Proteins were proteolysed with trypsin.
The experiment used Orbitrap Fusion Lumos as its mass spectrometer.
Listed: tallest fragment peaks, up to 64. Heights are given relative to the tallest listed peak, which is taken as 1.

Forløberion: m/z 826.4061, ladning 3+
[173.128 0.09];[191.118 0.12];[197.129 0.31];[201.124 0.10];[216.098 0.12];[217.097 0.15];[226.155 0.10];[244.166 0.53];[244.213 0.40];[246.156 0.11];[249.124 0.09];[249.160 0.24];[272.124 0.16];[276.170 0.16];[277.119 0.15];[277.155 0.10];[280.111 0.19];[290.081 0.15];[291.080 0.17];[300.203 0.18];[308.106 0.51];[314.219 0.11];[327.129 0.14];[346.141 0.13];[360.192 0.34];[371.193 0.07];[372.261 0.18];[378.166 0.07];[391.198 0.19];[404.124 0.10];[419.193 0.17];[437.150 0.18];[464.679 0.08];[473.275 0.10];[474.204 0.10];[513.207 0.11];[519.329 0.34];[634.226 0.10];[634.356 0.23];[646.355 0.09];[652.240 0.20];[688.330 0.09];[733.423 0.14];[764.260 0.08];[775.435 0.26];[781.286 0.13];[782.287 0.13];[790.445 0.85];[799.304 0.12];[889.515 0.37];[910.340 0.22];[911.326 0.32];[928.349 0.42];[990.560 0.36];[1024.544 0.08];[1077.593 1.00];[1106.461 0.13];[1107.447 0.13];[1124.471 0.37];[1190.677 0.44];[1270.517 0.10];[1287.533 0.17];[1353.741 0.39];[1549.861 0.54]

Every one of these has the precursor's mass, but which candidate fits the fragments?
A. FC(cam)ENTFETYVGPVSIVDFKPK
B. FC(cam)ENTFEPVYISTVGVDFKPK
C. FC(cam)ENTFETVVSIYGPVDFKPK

B, sequence FC(cam)ENTFEPVYISTVGVDFKPK. Matched b and y ions: 12 for A, 20 for B and 12 for C.

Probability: 0.99
Explained peaks:
* 173.128 = internal IS-28
* 197.129 = internal PV
* 201.124 = internal IS
* 216.098 = internal NT
* 226.155 = y2-18
* 244.166 = y2
* 249.124 = internal TF
* 249.160 = internal YI-28
* 272.124 = internal GVD
* 276.170 = internal FK
* 277.119 = internal FE
* 277.155 = internal YI
* 280.111 = a2
* 290.081 = internal C(cam)E
* 308.106 = b2
* 360.192 = internal PVY
* 371.193 = internal VGVD
* 372.261 = y3
* 378.166 = internal TFE
* 391.198 = internal DFK
* 404.124 = internal C(cam)EN
* 419.193 = internal GVDF
* 437.150 = b3
* 473.275 = internal PVYI
* 519.329 = y4
* 634.226 = b5-18
* 634.356 = y5
* 652.240 = b5
* 733.423 = y6
* 775.435 = y14^2
* 782.287 = b6-17
* 790.445 = y7
* 799.304 = b6
* 889.515 = y8
* 910.340 = b7-18
* 911.326 = b7-17
* 928.349 = b7
* 990.560 = y9
* 1077.593 = y10
* 1106.461 = b9-18
* 1107.447 = b9-17
* 1124.471 = b9
* 1190.677 = y11
* 1270.517 = b10-17
* 1287.533 = b10
* 1353.741 = y12
* 1549.861 = y14